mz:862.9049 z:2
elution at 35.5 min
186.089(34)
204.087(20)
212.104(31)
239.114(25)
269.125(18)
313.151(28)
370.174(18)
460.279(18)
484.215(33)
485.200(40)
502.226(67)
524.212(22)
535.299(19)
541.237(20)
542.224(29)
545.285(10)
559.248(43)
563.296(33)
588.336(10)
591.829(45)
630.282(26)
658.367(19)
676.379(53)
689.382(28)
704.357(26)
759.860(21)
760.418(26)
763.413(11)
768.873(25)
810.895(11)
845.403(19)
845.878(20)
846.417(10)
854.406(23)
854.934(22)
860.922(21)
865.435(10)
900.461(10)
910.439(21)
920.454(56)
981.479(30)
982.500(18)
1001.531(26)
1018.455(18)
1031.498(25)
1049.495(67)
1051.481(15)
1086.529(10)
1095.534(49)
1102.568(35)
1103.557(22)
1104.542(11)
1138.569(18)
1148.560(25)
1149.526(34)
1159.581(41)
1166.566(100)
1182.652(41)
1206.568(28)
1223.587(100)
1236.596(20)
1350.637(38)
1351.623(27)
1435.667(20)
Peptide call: HTGPGILSM(+15.99)ANAGPNTNG
How sure: confident, 99%
Also possible: none in contention
Modified residues: oxidation on M9
Error: +0.3 ppm
Bond coverage: 9 of 17
Source protein: Peptidyl-prolyl cis-trans isomerase A (PPIA, P62937)
Protein's organism: Homo sapiens
Observed mass: 1723.795 Da
Identified fragments:
186.089(34) (AN internal)
204.087(20) (?)
212.104(31) (PN internal)
239.114(25) (b2)
269.125(18) (GPN internal)
313.151(28) (PNT internal)
370.174(18) (GPNT internal)
460.279(18) (?)
484.215(33) (y5-H2O)
485.200(40) (y5-NH3)
502.226(67) (y5)
524.212(22) (?)
535.299(19) (a6)
541.237(20) (y6-H2O)
542.224(29) (y6-NH3)
545.285(10) (b6-H2O)
559.248(43) (y6)
563.296(33) (b6)
588.336(10) (?)
591.829(45) (?)
630.282(26) (y7)
658.367(19) (b7-H2O)
676.379(53) (b7)
689.382(28) (?)
704.357(26) (?)
759.860(21) (b16-NH3++)
760.418(26) (?)
763.413(11) (b8)
768.873(25) (?)
810.895(11) (?)
845.403(19) (?)
845.878(20) (?)
846.417(10) (?)
854.406(23) (?)
854.934(22) (?)
860.922(21) (?)
865.435(10) (?)
900.461(10) (?)
910.439(21) (b9)
920.454(56) (?)
981.479(30) (b10)
982.500(18) (?)
1001.531(26) (?)
1018.455(18) (?)
1031.498(25) (?)
1049.495(67) (?)
1051.481(15) (?)
1086.529(10) (?)
1095.534(49) (b11)
1102.568(35) (b12-CH4SO)
1103.557(22) (?)
1104.542(11) (?)
1138.569(18) (a12)
1148.560(25) (b12-H2O)
1149.526(34) (b12-NH3)
1159.581(41) (b13-CH4SO)
1166.566(100) (b12)
1182.652(41) (?)
1206.568(28) (b13-NH3)
1223.587(100) (b13)
1236.596(20) (?)
1350.637(38) (?)
1351.623(27) (?)
1435.667(20) (?)

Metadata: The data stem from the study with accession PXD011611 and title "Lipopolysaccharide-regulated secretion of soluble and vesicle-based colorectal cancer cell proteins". Sample species: Homo sapiens. The sample: health: colorectal cancer. Proteolysis: trypsin. Fragmentation was carried out by HCD, with Q Exactive as the instrument.